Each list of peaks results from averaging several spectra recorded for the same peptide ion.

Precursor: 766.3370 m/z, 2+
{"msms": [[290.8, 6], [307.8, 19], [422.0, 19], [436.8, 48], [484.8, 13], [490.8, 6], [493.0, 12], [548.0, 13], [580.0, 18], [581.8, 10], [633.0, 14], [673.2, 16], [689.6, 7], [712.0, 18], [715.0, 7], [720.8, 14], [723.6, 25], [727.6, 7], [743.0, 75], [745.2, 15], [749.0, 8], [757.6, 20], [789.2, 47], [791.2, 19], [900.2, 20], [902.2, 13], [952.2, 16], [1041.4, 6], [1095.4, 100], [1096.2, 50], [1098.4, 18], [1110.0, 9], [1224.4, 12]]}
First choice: C[+57.0215]FEPVGVYSASC[+57.0215]R
Certainty: near certain
Modifications: carbamidomethylation on C1 and carbamidomethylation on C12; Formula: C65H98N18O21S2; Theoretical neutral mass: 1530.6595 Da; Intensity explained: 58%; Residues whose order the peaks leave open: C1-F2, P4-V5, G6-V7, S11-R13
Fragment assignments: y3 +SC[+57.0215]R (422.0), y4 +A (493.0), y5 +S (580.0), y6 +Y (743.0), y10 (1095.4), y10++ (548.0), y11 +E (1224.4), b2 +C[+57.0215]F (307.8), b3 +E (436.8), b5 +PV (633.0), b7 +GV (789.2), b8 +Y (952.2), y9-H2O++ (490.8), b2-NH3 (290.8)

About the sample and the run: Taxonomy: Danio rerio. Fragmentation method: CID. Low-resolution MS/MS; allow 0.5 m/z on fragment masses.